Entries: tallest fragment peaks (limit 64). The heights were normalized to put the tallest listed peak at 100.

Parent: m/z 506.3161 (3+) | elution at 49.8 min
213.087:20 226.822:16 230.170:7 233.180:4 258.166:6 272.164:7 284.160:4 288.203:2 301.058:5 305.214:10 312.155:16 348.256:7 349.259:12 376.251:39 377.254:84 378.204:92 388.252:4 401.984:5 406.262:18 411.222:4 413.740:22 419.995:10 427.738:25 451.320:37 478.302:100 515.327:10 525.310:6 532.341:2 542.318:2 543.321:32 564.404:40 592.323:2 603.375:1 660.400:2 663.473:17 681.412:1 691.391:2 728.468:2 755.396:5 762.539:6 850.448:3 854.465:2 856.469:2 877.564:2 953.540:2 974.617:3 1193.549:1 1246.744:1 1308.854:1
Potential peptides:
  (tmtpro)-THPDVVIK(tmtpro) (0.99)
Modified residues: a TMTpro tag on the N-terminus and a TMTpro tag on K8
Chemical formula: C57[13C]14H119N13[15N]4O18
Matched intensity: 50%
Bond coverage: 7 of 7
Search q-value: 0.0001
Source protein: Putative DNA alkylation repair enzyme (Bd1342, Q6MNB7)
Taxon: Bdellovibrio bacteriovorus
Observed mass: 1515.926 Da
Residues the ladder does not order: none
Assigned peaks:
mz,ion
451.320,y1
564.404,y2
663.473,y3
762.539,y4
877.564,y5
974.617,y6
406.262,b1
543.321,b2
272.164,b2^2
755.396,b4
378.204,b4^2
854.465,b5
427.738,b5^2
953.540,b6
525.310,b2-18
515.327,a2
213.087,int. PD
312.155,int. PDV
411.222,int. PDVV
305.214,tag ion

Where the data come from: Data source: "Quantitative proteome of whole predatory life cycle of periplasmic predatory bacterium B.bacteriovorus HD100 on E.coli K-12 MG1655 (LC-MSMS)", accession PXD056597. Organism(s): Bdellovibrio bacteriovorus HD100. Recorded for this sample: strain: HD100 and K-12 MG1655; material: cell pellet; genotype: wild type; medium: Ca/HEPES buffer. Proteolytic enzyme: trypsin. Note that the instrument was Orbitrap Fusion Lumos.